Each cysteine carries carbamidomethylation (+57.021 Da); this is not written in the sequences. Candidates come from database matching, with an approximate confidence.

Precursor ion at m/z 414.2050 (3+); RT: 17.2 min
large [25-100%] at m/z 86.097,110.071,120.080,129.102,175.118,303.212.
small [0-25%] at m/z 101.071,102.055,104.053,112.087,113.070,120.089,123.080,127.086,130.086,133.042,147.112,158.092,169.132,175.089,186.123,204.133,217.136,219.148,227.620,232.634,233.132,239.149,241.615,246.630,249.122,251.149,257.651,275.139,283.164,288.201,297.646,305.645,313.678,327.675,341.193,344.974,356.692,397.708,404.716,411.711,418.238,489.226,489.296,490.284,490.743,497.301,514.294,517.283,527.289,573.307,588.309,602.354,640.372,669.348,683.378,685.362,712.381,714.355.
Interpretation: M[Oxidation]LSAHGNPELR
Confidence: secure
Lower-ranked matches: none close
Formula: C51H85N17O17S
Intensity explained: 40%
Bonds covered: 6 of 10
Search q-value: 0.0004
Protein's organism: Nitrospira moscoviensis
Identified fragments: 86.097 (immonium L/I), 102.055 (immonium E), 104.053 (immonium M), 110.071 (immonium H), 112.087 (immonium R-NH3), 158.092 (y1-NH3), 175.118 (y1), 233.132 (a2), 257.651 (y4(2+)), 288.201 (y2), 411.711 (y7(2+)), 490.743 (y9(2+)), 514.294 (y4), 685.362 (y6)

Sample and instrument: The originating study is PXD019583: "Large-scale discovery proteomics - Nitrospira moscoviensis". The origin of the sample is Nitrospira moscoviensis. Sample conditions: run type: fraction series; strain: M-1; genome: NZ_CP011801.1; material: cells; medium: NOB mineral salts medium with nitrite; setting: membrane bioreactor, steady state; extract: soluble protein fraction, high pH reversed-phase fractionated; fraction: high pH fraction 4. Digested with trypsin. Recorded on Q Exactive.